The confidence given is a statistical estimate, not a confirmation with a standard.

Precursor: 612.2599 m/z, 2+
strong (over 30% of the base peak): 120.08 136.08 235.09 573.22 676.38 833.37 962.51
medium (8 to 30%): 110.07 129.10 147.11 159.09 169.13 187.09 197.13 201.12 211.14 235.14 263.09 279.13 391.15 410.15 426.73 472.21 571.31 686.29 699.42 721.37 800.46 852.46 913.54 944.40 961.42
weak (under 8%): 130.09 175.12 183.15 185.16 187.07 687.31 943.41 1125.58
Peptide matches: {"C(mmts)IQFIYGGC(mmts)K": 0.99}
PTMs: methylthio (MMTS) blocking on C1 and methylthio (MMTS) blocking on C9 | Elemental formula: C53H82N12O13S4 | Mass error: +3.7 ppm | Share of listed intensity explained: 57% | Bond coverage: 6 of 9 | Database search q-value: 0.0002 | Stretches of unproven order: C1-I2, G7-C9
Peak annotations:
120.08: Imm-F
129.10: y1-18
130.09: y1-17
136.08: Imm-Y
147.11: y1
235.09: a2
263.09: b2
391.15: b3
410.15: y4
573.22: y5
686.29: y6
833.37: y7
944.40: y8-17
961.42: y8

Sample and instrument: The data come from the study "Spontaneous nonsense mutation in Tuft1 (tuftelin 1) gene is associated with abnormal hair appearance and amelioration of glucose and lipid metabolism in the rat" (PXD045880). The sample was obtained from Rattus norvegicus. Sample details: strain: BXH6 recombinant inbred; material: liver; genotype: Tuft1 nonsense mutant. Peptides were generated by digestion with trypsin. How were the spectra acquired? On Orbitrap Exploris 480, using HCD.